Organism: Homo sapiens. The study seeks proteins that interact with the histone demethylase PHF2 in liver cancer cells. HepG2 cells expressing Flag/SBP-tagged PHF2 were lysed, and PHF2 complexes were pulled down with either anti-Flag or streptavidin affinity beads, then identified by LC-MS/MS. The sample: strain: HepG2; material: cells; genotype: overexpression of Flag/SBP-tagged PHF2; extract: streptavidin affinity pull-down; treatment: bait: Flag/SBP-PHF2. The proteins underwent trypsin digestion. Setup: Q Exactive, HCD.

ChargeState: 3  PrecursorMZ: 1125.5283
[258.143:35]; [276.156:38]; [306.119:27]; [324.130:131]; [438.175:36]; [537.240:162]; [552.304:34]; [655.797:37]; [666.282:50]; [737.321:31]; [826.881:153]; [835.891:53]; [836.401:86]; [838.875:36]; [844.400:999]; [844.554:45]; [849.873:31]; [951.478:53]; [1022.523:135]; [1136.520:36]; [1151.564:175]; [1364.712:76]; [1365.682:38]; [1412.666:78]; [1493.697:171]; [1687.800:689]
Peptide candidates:
1) KHTGEKPYLC[+57.0215]QQC[+57.0215]GAAFAHNYDLKNHMR	0.55
Fragment annotation: b14 1687.80 | b14^2+ 844.40 | y10-NH3^2+ 655.80 | y14-NH3^2+ 835.89 | internal EK 258.14